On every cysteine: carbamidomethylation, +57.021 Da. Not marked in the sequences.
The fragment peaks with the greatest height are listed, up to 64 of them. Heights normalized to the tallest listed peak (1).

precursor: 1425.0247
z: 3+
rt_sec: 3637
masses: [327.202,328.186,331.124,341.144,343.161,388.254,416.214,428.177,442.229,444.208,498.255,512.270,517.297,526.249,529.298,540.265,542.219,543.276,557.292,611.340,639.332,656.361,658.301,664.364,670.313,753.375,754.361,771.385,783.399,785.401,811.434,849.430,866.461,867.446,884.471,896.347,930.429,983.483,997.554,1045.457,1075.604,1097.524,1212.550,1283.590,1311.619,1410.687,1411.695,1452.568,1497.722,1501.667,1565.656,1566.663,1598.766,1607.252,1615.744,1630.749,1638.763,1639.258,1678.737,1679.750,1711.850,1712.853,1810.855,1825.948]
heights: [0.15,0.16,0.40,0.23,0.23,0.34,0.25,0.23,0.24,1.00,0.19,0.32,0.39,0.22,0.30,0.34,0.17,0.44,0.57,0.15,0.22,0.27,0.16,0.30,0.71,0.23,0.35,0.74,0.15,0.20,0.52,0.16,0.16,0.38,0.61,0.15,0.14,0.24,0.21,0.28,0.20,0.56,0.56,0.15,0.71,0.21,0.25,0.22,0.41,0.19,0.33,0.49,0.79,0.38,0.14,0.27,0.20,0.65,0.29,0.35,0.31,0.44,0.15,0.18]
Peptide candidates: {"ITDNLVDIIPQDSNKPYDMM[Oxidation]EIITSVVDNGDFFEIQK": "50%", "ITDNLVDIIPQDSNKPYDM[Oxidation]MEIITSVVDNGDFFEIQK": "50%"}
The peaks do not settle the modification site.
Protein: Carboxyl transferase (Cthe_0699, A3DDA5) | Residues: 267-303 | Observed mass: 4272.052 Da
Annotated peaks for the leading candidate: b4 444.21, y14 1598.77, b7 771.39, internal-PQDSNK 670.31, y11 1311.62, y28^2 13C 1639.26, b8 884.47, b5 557.29, y9 1097.52, y10 1212.55, y6 811.43, y15 13C 1712.85, y13 1497.72, internal-TDN 331.12, y4 517.30, b8-NH3 867.45, b7-NH3 754.36, b5-NH3 540.27, y3 388.25, y15 1711.85, a5 529.30, y5 664.36, b6 656.36, y12 13C 1411.70, a4 416.21, y8 983.48, internal-DNLV 442.23, internal-PQD 341.14, internal-PQDS 428.18, internal-DNL 343.16, b7-H2O 753.38, b6-NH3 639.33, b9 997.55, y12 1410.69, y28^2 1638.76, internal-PQDSN 542.22, internal-LVD 328.19, b8-H2O 866.46, internal-NLV 327.20

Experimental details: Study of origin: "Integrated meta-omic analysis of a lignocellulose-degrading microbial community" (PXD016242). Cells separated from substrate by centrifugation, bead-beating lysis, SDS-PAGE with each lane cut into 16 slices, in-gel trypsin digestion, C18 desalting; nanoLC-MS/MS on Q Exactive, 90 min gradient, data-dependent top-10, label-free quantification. Sample conditions: organism: SEM1b microbial consortium (Ruminiclostridium thermocellum, Coprothermobacter proteolyticus, Methanothermobacter thermautotrophicus and others); material: cells from culture; medium: spruce cellulose medium; time: 18 h. Proteins were cut into peptides with trypsin. MS/MS on Q Exactive, fragmentation by HCD.